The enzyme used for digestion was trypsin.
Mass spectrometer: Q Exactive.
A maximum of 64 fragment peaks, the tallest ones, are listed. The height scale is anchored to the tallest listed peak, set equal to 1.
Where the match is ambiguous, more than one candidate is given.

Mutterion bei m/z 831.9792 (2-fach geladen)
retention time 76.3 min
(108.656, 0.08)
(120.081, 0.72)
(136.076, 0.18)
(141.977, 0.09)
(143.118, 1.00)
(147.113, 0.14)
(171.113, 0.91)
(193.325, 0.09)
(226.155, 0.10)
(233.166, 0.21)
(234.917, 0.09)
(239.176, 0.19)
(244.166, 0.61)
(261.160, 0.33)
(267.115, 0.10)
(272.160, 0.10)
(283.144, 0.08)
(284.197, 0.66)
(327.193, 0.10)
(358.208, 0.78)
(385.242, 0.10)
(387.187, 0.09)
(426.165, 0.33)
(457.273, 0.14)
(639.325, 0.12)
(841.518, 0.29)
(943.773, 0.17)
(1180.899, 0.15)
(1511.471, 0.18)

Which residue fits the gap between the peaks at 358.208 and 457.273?
gap=99.065; residue=valine (V); residue mass=99.068

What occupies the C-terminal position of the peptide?
K = lysine.

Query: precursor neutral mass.
That works out to 1661.944 Da: (m/z − 1.00728) × 2.

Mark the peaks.
y1 (147.113) | y2 (244.166) | y3 (358.208) | y4 (457.273) | y8 (841.518) | b2 (171.113) | b3 (284.197) | y2-H2O (226.155) | a2 (143.118) | int LF-CO (233.166) | int LF (261.160) | int ITG (272.160) | int ITGI (385.242) | int DITG (387.187) | int FYD (426.165) | imm. F (120.081) | imm. Y (136.076)

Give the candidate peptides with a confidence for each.
GILFYDITGILVNPK
Confidence: 99%

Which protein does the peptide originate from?
Adenine phosphoribosyltransferase (apt, S6A8R2, Treponema pedis), residues 20 to 34.